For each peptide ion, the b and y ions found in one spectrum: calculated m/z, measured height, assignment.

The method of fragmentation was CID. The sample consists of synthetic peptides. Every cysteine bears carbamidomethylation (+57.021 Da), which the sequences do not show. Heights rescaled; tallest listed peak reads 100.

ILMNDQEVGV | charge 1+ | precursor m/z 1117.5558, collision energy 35
358.216:1 [b3] 472.259:8 [b4] 531.277:4 [y5] 587.286:7 [b5] 646.304:2 [y6] 715.344:9 [b6] 760.347:5 [y7] 844.387:31 [b7]
891.388:16 [y8] 943.455:100 [b8] 1000.477:25 [b9] 1004.472:1 [y9]

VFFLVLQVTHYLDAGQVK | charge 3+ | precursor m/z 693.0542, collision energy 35
246.181:4 [y2] 247.144:7 [b2] 309.166:1 [y6++] 365.708:2 [y7++] 374.240:3 [y3] 394.213:6 [b3] 431.261:7 [y4] 447.240:3 [y8++]
502.298:10 [y5] 507.297:11 [b4] 515.769:53 [y9++] 566.293:16 [y10++] 592.845:10 [b10++] 606.365:14 [b5] 615.828:9 [y11++] 617.325:33 [y6]
674.377:27 [b11++] 679.857:28 [y12++] 719.449:9 [b6] 730.409:11 [y7] 736.399:38 [y13++] 785.933:32 [y14++] 788.432:14 [b13++] 823.951:6 [b14++]
842.475:24 [y15++] 847.508:8 [b7] 852.461:6 [b15++] 893.473:66 [y8] 916.491:100 [b16++] 946.576:8 [b8] 966.025:6 [b17++] 989.543:7 [y17++]
1030.532:5 [y9] 1047.624:19 [b9] 1184.683:5 [b10] 1347.746:6 [b11]

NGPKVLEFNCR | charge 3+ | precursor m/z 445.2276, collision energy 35
172.072:3 [b2] 175.119:8 [y1] 199.113:1 [b4++] 225.100:5 [y3++] 248.648:1 [b5++] 269.124:14 [b3] 298.634:80 [y4++] 305.190:29 [b6++]
335.150:17 [y2] 363.155:21 [y5++] 369.711:63 [b7++] 397.219:7 [b4] 419.697:18 [y6++] 449.193:6 [y3] 469.232:4 [y7++] 496.288:24 [b5]
500.267:36 [b9++] 533.279:7 [y8++] 580.282:3 [b10++] 581.805:54 [y9++] 596.261:100 [y4] 609.372:60 [b6] 610.316:33 [y10++] 725.304:27 [y5]
738.414:35 [b7] 885.483:2 [b8]

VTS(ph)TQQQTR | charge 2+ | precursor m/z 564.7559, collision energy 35
175.119:11 [y1] 201.123:6 [b2] 276.167:23 [y2] 368.122:11 [b3] 404.225:26 [y3] 464.698:24 [y7++] 469.169:20 [b4] 515.222:100 [y8++]
532.284:81 [y4] 597.228:4 [b5] 660.342:12 [y5] 761.390:14 [y6] 928.388:38 [y7] 954.393:32 [b8]

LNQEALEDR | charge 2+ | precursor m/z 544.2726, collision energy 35
175.119:7 [y1] 228.134:31 [b2] 290.146:35 [y2] 356.193:19 [b3] 419.188:68 [y3] 430.709:41 [y7++] 485.235:30 [b4] 487.731:37 [y8++]
532.273:63 [y4] 556.273:14 [b5] 603.310:99 [y5] 669.357:17 [b6] 732.352:80 [y6] 798.399:10 [b7] 860.411:100 [y7] 913.426:7 [b8]
974.454:8 [y8]

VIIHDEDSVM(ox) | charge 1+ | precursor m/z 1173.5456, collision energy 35
463.303:9 [b4] 578.330:14 [b5] 707.372:18 [b6] 822.399:62 [b7] 848.309:32 [y7] 909.431:38 [b8] 961.393:28 [y8] 1008.500:100 [b9]

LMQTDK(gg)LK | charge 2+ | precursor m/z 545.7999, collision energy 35
245.132:17 [b2] 260.197:15 [y2] 359.708:9 [y5++] 373.190:16 [b3] 416.205:14 [b6++] 423.738:32 [y6++] 472.747:9 [b7++] 474.238:24 [b4]
489.258:100 [y7++] 502.335:28 [y3] 589.265:14 [b5] 617.362:28 [y4] 718.409:49 [y5] 831.403:14 [b6] 846.468:74 [y6] 944.487:22 [b7]
977.508:4 [y7]